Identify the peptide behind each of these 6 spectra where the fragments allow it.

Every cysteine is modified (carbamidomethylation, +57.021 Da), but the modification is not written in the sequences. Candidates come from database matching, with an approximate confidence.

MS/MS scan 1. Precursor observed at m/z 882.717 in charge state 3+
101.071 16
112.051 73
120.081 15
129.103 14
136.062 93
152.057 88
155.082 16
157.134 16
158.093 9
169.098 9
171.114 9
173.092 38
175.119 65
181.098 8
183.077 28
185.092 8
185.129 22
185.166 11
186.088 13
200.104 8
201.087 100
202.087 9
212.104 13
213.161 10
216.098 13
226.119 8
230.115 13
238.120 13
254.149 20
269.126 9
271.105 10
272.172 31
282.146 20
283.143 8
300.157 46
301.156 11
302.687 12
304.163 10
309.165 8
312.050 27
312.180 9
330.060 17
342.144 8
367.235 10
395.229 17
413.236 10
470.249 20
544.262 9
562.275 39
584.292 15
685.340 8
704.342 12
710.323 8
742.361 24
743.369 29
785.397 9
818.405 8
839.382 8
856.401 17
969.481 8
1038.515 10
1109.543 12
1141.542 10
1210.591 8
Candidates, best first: no reliable match

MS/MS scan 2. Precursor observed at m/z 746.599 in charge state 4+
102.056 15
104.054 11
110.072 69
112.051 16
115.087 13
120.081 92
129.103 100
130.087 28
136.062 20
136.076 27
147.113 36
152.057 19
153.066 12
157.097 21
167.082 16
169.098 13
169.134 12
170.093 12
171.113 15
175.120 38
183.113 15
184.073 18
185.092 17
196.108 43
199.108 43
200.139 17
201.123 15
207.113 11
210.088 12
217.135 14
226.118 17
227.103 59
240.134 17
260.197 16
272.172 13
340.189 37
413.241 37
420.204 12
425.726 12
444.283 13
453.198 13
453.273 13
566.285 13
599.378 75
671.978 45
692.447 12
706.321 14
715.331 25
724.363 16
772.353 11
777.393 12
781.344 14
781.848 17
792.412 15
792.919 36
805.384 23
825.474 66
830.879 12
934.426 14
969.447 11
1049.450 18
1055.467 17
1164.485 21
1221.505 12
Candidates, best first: unknown

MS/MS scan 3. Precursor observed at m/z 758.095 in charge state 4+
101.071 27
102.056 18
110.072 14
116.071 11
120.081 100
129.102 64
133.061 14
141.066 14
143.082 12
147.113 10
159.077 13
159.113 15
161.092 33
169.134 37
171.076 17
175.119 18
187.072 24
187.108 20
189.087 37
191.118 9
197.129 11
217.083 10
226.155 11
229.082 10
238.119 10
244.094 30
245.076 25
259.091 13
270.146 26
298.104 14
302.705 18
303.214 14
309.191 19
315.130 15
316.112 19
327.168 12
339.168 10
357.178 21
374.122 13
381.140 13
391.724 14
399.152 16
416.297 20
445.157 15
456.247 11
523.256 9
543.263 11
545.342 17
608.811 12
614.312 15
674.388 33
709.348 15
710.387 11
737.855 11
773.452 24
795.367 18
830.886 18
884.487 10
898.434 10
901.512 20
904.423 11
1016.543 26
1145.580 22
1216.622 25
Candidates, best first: {"TSVSVGT(+79.97)PVADQFADEEAEDQVEELRK": "70%", "TSVS(+79.97)VGTPVADQFADEEAEDQVEELRK": "25%"}
Positional isomers that this scan does not fully resolve.
Labelled peaks under the best match: {"imm(F)": 120.081, "y1-H2O+": 129.102, "b2+": 189.087, "internal-PV-CO": 169.134, "y5+": 674.388, "a2+": 161.092, "internal-DQ": 244.094, "imm(Q)": 101.071, "b3-H2O+": 270.146, "y8+": 1016.543, "internal-DE": 245.076, "y10+": 1216.622, "y6+": 773.452, "internal-AD": 187.072, "y9+": 1145.580, "b4-H2O+": 357.178, "y3+": 416.297, "y7+": 901.512, "internal-SV": 187.108, "internal-ADE": 316.112, "imm(E)": 102.056, "y14++": 830.886, "y13++": 795.367, "b2-H2O+": 171.076, "y4+": 545.342, "internal-SV-CO": 159.113, "b7-H3PO4+": 614.312, "internal-ADEE": 445.157, "internal-ADQ": 315.130, "internal-ADE-H2O": 298.104, "y2+": 303.214, "internal-DEE": 374.122, "internal-EE": 259.091, "internal-AD-CO": 159.077, "y10++": 608.811, "b5-H2O+": 456.247, "y15++": 904.423, "internal-PV": 197.129, "y12++": 737.855, "y1+": 147.113, "y7-NH3+": 884.487, "internal-DE-CO": 217.083}

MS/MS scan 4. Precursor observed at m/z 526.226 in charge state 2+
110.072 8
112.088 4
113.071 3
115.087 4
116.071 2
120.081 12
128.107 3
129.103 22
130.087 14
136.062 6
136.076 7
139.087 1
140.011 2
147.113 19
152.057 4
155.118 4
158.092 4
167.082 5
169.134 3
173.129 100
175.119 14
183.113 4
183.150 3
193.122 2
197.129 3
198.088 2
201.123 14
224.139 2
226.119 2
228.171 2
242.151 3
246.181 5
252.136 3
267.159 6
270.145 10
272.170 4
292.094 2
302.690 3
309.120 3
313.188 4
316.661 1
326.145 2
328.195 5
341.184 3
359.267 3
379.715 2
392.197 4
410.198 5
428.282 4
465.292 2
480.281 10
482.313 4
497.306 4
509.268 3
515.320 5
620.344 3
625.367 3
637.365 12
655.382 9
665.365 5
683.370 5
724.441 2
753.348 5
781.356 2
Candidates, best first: {"SLS(+79.97)ASS(+79.97)LVK": "60%", "SLS(+79.97)AS(+79.97)SLVK": "30%"}
Positional isomers that this scan does not fully resolve.
Labelled peaks under the best match: {"a2+": 173.129, "y1-H2O+": 129.103, "y1+": 147.113, "y1-NH3+": 130.087, "b2+": 201.123, "b3-H3PO4+": 270.145, "y2+": 246.181, "y5-H3PO4+": 515.320, "y7-H3PO4+": 753.348, "b2-H2O+": 183.113, "y4-H3PO4+": 428.282, "b4-H3PO4+": 341.184, "y3+": 359.267, "y2-H2O+": 228.171}

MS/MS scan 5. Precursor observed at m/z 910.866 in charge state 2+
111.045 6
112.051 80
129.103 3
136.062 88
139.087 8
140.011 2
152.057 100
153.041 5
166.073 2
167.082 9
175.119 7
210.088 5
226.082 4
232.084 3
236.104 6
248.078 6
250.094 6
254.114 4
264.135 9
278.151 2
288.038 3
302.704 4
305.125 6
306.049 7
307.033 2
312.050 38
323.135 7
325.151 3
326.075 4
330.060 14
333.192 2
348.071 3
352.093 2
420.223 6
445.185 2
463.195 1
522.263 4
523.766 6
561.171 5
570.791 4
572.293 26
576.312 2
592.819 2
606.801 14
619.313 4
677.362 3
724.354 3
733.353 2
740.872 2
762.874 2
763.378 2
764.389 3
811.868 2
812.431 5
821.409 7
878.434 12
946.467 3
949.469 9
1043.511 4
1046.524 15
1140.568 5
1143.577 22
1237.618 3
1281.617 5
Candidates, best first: not identified

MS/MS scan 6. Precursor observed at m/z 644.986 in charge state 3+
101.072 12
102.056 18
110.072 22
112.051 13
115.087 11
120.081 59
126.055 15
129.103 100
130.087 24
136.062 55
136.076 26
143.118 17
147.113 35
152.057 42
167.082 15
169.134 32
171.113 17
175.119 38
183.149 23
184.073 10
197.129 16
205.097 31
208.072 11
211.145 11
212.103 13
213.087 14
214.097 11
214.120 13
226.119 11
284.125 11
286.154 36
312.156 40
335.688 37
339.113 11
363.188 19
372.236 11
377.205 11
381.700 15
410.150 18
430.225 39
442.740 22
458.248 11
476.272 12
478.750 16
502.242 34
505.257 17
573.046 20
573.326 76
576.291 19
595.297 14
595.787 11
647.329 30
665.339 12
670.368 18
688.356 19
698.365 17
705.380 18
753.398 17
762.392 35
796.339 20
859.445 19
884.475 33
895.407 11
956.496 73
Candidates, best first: {"KSRPQSS(+79.97)PTPVDPLSEK": "75%", "KSRPQS(+79.97)SPTPVDPLSEK": "20%"}
Positional isomers that this scan does not fully resolve.
Labelled peaks under the best match: {"y1-H2O+": 129.103, "y5+": 573.326, "internal-PVD": 312.156, "y1+": 147.113, "y8+": 884.475, "y1-NH3+": 130.087, "y8++": 442.740, "y6+": 688.356, "y3+": 363.188, "imm(E)": 102.056, "b7-H3PO4+": 753.398, "imm(Q)": 101.072, "y4+": 476.272, "b3+": 372.236, "b7-H3PO4++": 377.205}

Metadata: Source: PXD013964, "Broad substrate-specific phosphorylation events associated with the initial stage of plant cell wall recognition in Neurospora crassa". Species sampled: Neurospora crassa. Acquired on Q Exactive.